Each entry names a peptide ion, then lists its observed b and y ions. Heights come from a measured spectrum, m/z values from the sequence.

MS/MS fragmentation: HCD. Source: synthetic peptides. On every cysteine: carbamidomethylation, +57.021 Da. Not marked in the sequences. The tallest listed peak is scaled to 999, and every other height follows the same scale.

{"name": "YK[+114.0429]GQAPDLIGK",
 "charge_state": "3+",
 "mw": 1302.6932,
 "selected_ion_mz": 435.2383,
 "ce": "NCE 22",
 "mz": [136.074, 147.113, 204.134, 296.148, 317.218, 321.695, 331.666, 357.213, 406.208, 430.302, 463.230, 545.329, 591.289, 642.382, 662.326, 713.419, 874.405, 898.499, 987.489],
 "h": [70, 20, 90, 100, 80, 999, 90, 60, 30, 100, 10, 220, 330, 999, 380, 90, 40, 10, 30],
 "annotation": ["imm. Y", "y1", "y2", "b4(2+)", "y3", "y6(2+)", "b5(2+)", "y7(2+)", "b2", "y4", "b3", "y5", "b4", "y6", "b5", "y7", "b7", "y9", "b8"]}

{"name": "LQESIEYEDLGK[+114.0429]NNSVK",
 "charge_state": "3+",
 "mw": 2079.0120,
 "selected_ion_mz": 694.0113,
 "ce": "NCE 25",
 "mz": [147.113, 242.150, 246.181, 333.213, 371.193, 402.222, 430.733, 447.256, 458.225, 487.275, 544.788, 561.299, 571.309, 609.310, 690.841, 700.351, 755.363, 803.437, 811.905, 855.421, 860.458, 863.415, 919.942, 967.461, 973.543, 983.971, 992.457, 1088.569, 1107.484, 1217.612, 1380.675, 1509.718],
 "h": [80, 579, 30, 40, 110, 40, 70, 50, 40, 120, 60, 170, 30, 40, 210, 60, 240, 110, 120, 320, 490, 70, 999, 20, 150, 100, 10, 210, 70, 160, 110, 50],
 "annotation": ["y1", "b2", "y2", "y3", "b3", "y6(2+)", "y7(2+)", "y4", "b4", "y8(2+)", "y9(2+)", "y5", "b5", "y10(2+)", "y11(2+)", "b6", "y12(2+)", "y6", "y13(2+)", "y14(2+)", "y7", "b7", "y15(2+)", "b16(2+)", "y8", "y16(2+)", "b8", "y9", "b9", "y10", "y11", "y12"]}

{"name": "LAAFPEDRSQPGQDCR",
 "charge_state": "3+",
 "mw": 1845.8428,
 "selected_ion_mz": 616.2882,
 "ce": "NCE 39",
 "mz": [175.119, 185.128, 256.166, 335.150, 366.658, 450.177, 552.254, 578.235, 609.768, 635.257, 674.289, 722.815, 732.309, 796.350, 831.868, 860.368, 867.387, 947.400],
 "h": [130, 739, 290, 999, 30, 40, 200, 20, 200, 60, 80, 569, 290, 120, 200, 40, 120, 100],
 "annotation": ["y1", "b2", "b3", "y2", "y6(2+)", "y3", "y9(2+)", "y4", "y10(2+)", "y5", "y11(2+)", "y12(2+)", "y6", "y13(2+)", "y14(2+)", "y7", "y15(2+)", "y8"]}